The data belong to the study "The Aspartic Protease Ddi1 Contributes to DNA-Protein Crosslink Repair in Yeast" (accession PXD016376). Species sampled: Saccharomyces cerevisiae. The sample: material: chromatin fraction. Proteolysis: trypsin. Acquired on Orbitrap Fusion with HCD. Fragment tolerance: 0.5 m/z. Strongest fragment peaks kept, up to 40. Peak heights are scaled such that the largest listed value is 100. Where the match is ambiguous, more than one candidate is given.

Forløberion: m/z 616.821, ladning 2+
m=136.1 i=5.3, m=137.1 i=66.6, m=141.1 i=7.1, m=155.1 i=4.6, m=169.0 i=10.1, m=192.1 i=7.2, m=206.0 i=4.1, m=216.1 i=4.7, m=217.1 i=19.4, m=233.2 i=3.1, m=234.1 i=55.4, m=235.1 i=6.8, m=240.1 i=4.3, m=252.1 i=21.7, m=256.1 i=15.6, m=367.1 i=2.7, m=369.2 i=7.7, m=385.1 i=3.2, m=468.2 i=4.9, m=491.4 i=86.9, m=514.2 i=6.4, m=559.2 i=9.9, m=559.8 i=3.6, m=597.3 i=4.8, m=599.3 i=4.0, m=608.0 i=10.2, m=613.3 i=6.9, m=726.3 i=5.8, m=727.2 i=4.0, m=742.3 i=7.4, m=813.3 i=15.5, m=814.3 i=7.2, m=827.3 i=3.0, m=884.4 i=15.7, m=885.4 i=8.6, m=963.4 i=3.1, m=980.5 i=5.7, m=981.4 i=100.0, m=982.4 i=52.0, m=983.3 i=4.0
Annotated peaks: [(155.1, "y1"), (256.1, "y2"), (385.1, "y3"), (514.2, "y4"), (613.3, "y5"), (742.3, "y6"), (813.3, "y7"), (884.4, "y8"), (981.4, "y9"), (559.2, "y10++"), (252.1, "b2"), (137.1, "y1-H2O"), (963.4, "y9-H2O"), (234.1, "b2-H2O"), (491.4, "y9++ or b5"), (608.0, "precursor-H2O++"), (814.3, "y7 M+1"), (885.4, "y8 M+1"), (982.4, "y9 M+1")]
Candidate: DK[Label:13C(6)15N(2)]PAAEVEETK[Label:13C(6)15N(2)] (confident)
Mods: a heavy SILAC label on K2 and a heavy SILAC label on K11
Chemical formula: C39[13C]12H85N9[15N]4O21
Explained intensity: 80%
Bond coverage: 10 of 10
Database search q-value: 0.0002
From protein: Nucleolar protein 56 (NOP56, Q12460)
Location: 438-448
Neutral mass: 1231.627 Da
Residues the ladder does not order: none